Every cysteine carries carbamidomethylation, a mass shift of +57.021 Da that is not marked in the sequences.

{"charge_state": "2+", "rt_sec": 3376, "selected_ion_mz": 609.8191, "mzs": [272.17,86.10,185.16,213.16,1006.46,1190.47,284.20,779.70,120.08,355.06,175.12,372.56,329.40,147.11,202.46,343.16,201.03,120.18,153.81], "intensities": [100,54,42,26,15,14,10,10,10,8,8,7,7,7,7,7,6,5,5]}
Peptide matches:
  VIALQCFDPR (confidence 0.90)
Chemical formula: C54H87N15O15S
Calculated mass: 1217.6227 Da
Precursor mass error: +0.8 ppm
Share of listed intensity explained: 72%
Backbone bonds with an ion: 4 of 9
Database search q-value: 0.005
Source protein: START domain-containing protein (GSPATT00018077001, A0DL43)
Species: Paramecium tetraurelia
Annotation: 175.12 is y1 | 272.17 is y2 | 213.16 is b2 | 284.20 is b3 | 185.16 is a2 | 86.10 is Imm-L/I | 120.08 is Imm-F

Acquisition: The sample under study is from Paramecium tetraurelia. The study asks how the Paramecium PiggyMac (Pgm) domesticated transposase and its PgmL partners are targeted during programmed DNA elimination. Proximity labelling proteomes of Pgm and PgmL4a revealed condensin I subunits, and immunoprecipitations of a developmental condensin tested its physical links to the cleavage machinery. The protease here was trypsin. Data were collected on timsTOF Pro 2.